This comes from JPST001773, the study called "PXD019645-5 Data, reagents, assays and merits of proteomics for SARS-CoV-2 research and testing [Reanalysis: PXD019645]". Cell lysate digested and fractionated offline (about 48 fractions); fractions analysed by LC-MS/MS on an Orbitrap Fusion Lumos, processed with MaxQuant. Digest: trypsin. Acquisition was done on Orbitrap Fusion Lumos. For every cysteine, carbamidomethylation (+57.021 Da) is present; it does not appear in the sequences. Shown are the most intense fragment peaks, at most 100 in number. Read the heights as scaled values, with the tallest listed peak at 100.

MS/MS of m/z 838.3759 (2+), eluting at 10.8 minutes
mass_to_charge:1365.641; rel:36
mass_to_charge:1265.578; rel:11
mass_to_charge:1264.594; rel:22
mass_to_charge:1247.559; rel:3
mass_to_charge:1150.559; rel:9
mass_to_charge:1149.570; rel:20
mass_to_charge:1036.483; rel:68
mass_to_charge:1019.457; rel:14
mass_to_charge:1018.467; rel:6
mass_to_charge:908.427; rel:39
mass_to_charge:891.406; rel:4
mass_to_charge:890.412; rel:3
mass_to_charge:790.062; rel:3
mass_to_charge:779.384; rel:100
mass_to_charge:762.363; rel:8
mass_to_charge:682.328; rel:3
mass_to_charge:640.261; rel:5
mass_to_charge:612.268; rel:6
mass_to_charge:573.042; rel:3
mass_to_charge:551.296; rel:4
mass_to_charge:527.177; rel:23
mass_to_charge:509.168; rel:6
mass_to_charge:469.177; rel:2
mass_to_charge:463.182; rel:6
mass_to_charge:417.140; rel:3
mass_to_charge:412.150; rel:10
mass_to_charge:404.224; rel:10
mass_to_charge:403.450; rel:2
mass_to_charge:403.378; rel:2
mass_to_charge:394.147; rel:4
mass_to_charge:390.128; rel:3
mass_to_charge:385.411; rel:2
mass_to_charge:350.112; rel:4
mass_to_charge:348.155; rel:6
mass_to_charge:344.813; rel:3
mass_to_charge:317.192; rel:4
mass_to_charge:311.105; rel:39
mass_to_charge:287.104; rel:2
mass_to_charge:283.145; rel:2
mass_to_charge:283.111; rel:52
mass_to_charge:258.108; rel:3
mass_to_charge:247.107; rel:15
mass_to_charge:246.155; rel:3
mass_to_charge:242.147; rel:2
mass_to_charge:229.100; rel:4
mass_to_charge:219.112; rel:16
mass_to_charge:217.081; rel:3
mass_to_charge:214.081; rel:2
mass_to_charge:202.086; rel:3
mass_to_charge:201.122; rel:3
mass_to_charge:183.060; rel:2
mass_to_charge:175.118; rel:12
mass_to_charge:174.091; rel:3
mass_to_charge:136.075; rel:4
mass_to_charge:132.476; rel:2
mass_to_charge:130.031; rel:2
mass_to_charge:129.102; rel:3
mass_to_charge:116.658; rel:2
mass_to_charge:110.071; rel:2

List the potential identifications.
M[Oxidation]YTDIQEPMFSAAR, probability 99%

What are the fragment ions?
136.075 imm Y, 175.118 y(1), 217.081 internal TD, 229.100 internal PM, 242.147 internal IQ, 246.155 y(2), 247.107 b(2)-CH4SO, 258.108 internal QE, 283.111 a(2), 311.105 b(2), 317.192 y(3), 348.155 b(3)-CH4SO, 404.224 y(4), 412.150 b(3), 463.182 b(4)-CH4SO, 509.168 b(4)-H2O, 527.177 b(4), 551.296 y(5), 612.268 a(5), 640.261 b(5), 682.328 y(6), 762.363 y(7)-NH3, 779.384 y(7), 890.412 y(8)-H2O, 891.406 y(8)-NH3, 908.427 y(8), 1018.467 y(9)-H2O, 1019.457 y(9)-NH3, 1036.483 y(9), 1149.570 y(10), 1247.559 y(11)-NH3, 1264.594 y(11), 1365.641 y(12)

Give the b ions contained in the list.
b2, b3, b4 and b5.